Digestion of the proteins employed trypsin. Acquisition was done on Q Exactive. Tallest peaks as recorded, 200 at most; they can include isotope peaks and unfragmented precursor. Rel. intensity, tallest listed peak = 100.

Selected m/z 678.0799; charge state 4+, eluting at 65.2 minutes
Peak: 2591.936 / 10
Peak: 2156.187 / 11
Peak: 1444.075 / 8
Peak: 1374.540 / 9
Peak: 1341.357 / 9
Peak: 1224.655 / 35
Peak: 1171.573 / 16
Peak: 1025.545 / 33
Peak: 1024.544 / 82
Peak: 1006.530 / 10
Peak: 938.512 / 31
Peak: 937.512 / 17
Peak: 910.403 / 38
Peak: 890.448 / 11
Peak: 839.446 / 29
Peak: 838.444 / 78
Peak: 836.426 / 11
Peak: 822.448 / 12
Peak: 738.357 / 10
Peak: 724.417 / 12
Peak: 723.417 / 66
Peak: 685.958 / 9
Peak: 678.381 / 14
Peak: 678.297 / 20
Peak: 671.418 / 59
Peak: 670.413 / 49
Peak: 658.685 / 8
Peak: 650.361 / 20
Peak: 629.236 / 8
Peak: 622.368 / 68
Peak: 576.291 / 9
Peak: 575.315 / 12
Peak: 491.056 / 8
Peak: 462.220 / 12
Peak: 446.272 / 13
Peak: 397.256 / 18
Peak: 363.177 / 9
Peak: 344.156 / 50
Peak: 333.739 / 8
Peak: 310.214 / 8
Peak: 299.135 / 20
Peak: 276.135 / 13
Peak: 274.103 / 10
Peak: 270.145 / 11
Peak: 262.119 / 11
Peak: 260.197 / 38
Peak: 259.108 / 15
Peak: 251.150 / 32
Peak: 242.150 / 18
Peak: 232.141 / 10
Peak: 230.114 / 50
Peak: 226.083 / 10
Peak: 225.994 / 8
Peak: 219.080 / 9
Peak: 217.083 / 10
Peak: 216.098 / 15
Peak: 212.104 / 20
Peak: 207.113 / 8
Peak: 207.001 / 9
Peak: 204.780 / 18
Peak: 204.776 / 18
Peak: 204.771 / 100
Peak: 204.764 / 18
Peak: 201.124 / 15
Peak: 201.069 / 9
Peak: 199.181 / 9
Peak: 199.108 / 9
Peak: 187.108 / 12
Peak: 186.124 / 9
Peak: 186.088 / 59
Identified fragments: 260.20 y2 +LK, 397.26 y3 +H, 622.37 y5 +PQ, 723.42 y6 +T, 838.44 y7 +D, 937.51 y8 +V, 1024.54 y9 +S, 1224.66 y11 +SL, 230.11 b3 +TGA, 344.16 b4 +N, 1006.53 y9-H2O, 212.10 b3-H2O, 274.10 internal GDT, 363.18 internal PQH, 724.42 y6 iso1, 839.45 y7 iso1, 1025.55 y9 iso1
Sequence: TGANPGFHEAVGDTMSLSVDTPQHLK
P(correct): 0.90
Molecular formula: C116H181N33O40S
Calculated mass: 2708.2864 Da
Mass error: +1.5 ppm
Matched intensity: 41%
Cleavages seen: 10 of 25
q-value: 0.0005
Precursor neutral mass: 2708.290 Da